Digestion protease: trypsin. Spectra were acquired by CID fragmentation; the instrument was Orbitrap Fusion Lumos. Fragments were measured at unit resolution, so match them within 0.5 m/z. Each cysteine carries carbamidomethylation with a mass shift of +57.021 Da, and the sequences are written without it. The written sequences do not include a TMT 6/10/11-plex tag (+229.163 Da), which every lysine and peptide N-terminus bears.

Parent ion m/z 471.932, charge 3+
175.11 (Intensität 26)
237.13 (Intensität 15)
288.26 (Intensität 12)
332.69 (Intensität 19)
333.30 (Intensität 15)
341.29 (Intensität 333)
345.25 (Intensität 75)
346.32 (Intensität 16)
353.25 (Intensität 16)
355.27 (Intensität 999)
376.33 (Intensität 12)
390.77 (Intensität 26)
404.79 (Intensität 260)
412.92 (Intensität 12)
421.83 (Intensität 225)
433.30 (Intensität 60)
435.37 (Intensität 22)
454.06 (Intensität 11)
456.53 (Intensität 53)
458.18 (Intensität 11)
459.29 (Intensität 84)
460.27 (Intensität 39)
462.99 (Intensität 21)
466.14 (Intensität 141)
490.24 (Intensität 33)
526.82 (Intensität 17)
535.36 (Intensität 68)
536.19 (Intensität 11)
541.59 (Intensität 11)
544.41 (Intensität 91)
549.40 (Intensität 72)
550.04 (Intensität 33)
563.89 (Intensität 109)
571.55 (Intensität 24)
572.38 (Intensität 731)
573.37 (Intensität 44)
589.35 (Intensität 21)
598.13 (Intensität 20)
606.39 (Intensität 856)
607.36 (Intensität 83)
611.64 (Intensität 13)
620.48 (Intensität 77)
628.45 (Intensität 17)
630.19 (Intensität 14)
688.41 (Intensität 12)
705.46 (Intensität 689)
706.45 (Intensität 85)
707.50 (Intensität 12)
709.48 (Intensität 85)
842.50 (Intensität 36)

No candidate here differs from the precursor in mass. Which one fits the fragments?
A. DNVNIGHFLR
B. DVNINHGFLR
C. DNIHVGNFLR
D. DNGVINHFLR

C fits best.

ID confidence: confident, 99%
Assignments:
m/z 175.11: y1
m/z 435.37: y3
m/z 549.40: y4
m/z 606.39: y5
m/z 705.46: y6
m/z 842.50: y7
m/z 421.83: y7^2+
m/z 535.36: y9^2+
m/z 345.25: b1
m/z 459.29: b2
m/z 572.38: b3
m/z 709.48: b4
m/z 355.27: b4^2+
m/z 404.79: b5^2+
m/z 433.30: b6^2+
m/z 490.24: b7^2+
m/z 563.89: b8^2+
m/z 620.48: b9^2+
m/z 589.35: y5-17
m/z 544.41: a3
m/z 466.14: p-18^3+
m/z 573.37: b3 13C
m/z 607.36: y5 13C
m/z 706.45: y6 13C